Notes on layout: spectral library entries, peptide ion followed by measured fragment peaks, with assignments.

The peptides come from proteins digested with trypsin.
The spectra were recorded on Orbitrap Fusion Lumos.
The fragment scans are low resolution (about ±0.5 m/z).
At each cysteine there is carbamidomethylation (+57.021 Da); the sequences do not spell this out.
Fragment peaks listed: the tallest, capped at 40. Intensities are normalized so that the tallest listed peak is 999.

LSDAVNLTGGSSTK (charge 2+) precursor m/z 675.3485
1236.63 : 79 y13
1149.63 : 137 y12
1034.67 : 155 y11
963.59 : 379 y10
865.54 : 153 y9 iso1
864.56 : 999 y9
847.48 : 101 y9-NH3
750.47 : 347 y8
666.66 : 100 precursor-H2O++
657.48 : 123
643.48 : 163
637.41 : 689 y7
619.36 : 72 y7-H2O
613.39 : 85
562.26 : 70
536.32 : 406 y6
486.39 : 80 b5
479.28 : 140 y5
458.30 : 168 a5
441.31 : 87
422.30 : 71 y4
387.26 : 328 b4
373.26 : 175
359.28 : 175 a4
345.20 : 74
335.32 : 113 y3
316.22 : 423 b3
298.21 : 244 b3-H2O
286.23 : 74
274.20 : 294
248.26 : 70 y2
228.19 : 81
201.21 : 189 b2
187.19 : 82
183.25 : 80 b2-H2O
173.20 : 206 a2
147.24 : 110 y1
130.13 : 67
129.14 : 175 y1-H2O
120.21 : 83
Confidence in the match: fairly high, 95%

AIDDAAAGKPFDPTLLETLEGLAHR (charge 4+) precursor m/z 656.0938
1138.58 : 122 y10
1026.52 : 94 y9 iso1
1025.50 : 255 y9
988.42 : 97
905.56 : 181
904.95 : 106 y16++ or b18-H2O++
897.50 : 96 y8 iso1
896.51 : 298 y8
813.40 : 247 b9
796.42 : 85
795.47 : 171 y7
770.09 : 91
729.50 : 86
725.56 : 184 y13++
713.12 : 97 y20+++
683.39 : 118 y6 iso1
682.39 : 361 y6
664.64 : 106
638.36 : 126
628.36 : 87 b7
608.09 : 91
554.38 : 119 y5 iso1
553.37 : 402 y5
543.27 : 92
444.21 : 135
383.28 : 145 y3
373.17 : 201
360.27 : 92
312.28 : 124 y2
302.21 : 181
300.33 : 103
243.22 : 82
231.17 : 103
229.21 : 108
187.22 : 84
186.20 : 138
185.25 : 306 b2
175.18 : 104 y1
157.25 : 999 a2
129.21 : 179
Confidence in the match: high, 99%

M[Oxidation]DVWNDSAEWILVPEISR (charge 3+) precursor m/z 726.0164
1064.43 : 237 b9
932.48 : 78
926.56 : 168 y8
813.53 : 673 y7
791.43 : 116
790.42 : 123
789.46 : 94
703.32 : 101
700.44 : 437 y6
662.32 : 92 b5
602.38 : 104 y5 iso1
601.38 : 999 y5
584.35 : 123 y5-NH3
548.25 : 82 b4
423.83 : 97
375.27 : 109 y3
362.23 : 161 b3
327.26 : 104
301.25 : 219 y5++
300.18 : 79
298.26 : 112
288.21 : 139
272.23 : 88
245.18 : 81
244.20 : 88 y2-H2O
228.18 : 83
227.14 : 159
201.18 : 112
200.23 : 84
199.19 : 158
187.23 : 147
185.20 : 147
175.16 : 127 y1
173.21 : 91
159.10 : 640 immonium W
147.16 : 99
136.15 : 145
130.08 : 151
129.19 : 138
120.17 : 201 a1
Confidence in the match: high, 99%

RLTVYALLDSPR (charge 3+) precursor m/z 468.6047
817.50 : 401 b7
789.47 : 236
771.44 : 144 y7
705.32 : 182 b6 iso1
704.41 : 999 b6
700.42 : 271 y6
676.39 : 319
633.34 : 505 b5
605.34 : 129 a5
588.31 : 100 y5 iso1
587.31 : 838 y5
475.16 : 121 y4 iso1
474.23 : 867 y4
459.49 : 109
442.30 : 139 a4
440.24 : 195
423.24 : 93
419.25 : 138
371.25 : 100 b3
369.23 : 165
359.27 : 626 y3
355.20 : 220
284.20 : 161
272.16 : 108 y2
255.18 : 186 y2-NH3
252.18 : 137 b2-H2O
227.16 : 109
201.20 : 111
199.19 : 189
187.11 : 111
185.13 : 98
183.20 : 97
175.13 : 211 y1
171.21 : 105
157.15 : 121 y1-H2O
156.09 : 105
136.15 : 540 immonium Y
129.15 : 145 a1
120.13 : 371
110.15 : 132
Confidence in the match: high, 99%